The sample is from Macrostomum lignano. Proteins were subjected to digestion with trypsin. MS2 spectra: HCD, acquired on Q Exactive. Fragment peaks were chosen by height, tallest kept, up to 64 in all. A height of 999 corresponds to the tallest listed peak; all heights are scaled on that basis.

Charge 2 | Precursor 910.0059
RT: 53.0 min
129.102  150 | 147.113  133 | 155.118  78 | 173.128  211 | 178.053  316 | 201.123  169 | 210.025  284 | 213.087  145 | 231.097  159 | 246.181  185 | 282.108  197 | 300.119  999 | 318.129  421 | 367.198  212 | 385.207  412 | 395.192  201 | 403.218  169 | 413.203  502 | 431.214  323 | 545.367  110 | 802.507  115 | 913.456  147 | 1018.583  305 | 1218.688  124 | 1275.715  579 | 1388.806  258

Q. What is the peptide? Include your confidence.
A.
#1 ETSIIGSLTDSVASLVVK | secure

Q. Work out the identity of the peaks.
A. 300.119 [b3-H2O], 1275.715 [y13], 413.203 [b4-H2O], 318.129 [b3], 431.214 [b4], 1018.583 [y10], 1388.806 [y14], 173.128 [int(SI-CO)], 246.181 [y2], 403.218 [a4], 201.123 [int(SI)], 231.097 [b2], 129.102 [y1-H2O], 213.087 [b2-H2O], 147.113 [y1], 1218.688 [y12], 802.507 [y8], 545.367 [y5]

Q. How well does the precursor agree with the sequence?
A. Compared with the calculated m/z (910.0066), the error amounts to -0.7 ppm.

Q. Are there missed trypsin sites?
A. Missed sites: 0.

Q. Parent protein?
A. Vitellogenin domain-containing protein (BOX15_Mlig027085g4, A0A267G3Y0), residues 3099 to 3116.

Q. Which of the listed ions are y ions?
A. y1, y2, y5, y8, y10, y12, y13 and y14.